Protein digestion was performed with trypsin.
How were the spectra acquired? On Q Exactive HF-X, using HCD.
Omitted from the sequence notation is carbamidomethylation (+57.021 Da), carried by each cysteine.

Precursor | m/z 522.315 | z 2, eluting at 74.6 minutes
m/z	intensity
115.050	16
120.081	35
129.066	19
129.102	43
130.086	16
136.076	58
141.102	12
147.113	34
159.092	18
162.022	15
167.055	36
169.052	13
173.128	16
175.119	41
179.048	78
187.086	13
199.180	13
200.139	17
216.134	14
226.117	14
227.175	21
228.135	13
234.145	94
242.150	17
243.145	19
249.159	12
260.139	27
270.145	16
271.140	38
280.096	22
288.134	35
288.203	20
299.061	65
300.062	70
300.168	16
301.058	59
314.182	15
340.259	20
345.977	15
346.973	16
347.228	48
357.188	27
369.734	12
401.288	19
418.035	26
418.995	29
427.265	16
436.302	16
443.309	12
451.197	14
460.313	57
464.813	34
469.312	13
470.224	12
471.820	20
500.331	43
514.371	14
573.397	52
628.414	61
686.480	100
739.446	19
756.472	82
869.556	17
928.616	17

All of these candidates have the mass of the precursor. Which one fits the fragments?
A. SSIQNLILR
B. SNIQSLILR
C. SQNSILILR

Select A (SSIQNLILR). Matched b and y fragment ions: 7 for A, 4 for B and 4 for C.

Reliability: confident
Labelled peaks:
175.119: y1+
288.203: y2+
401.288: y3+
514.371: y4+
628.414: y5+
756.472: y6+
869.556: y7+
739.446: y6-NH3+
270.145: b3-H2O+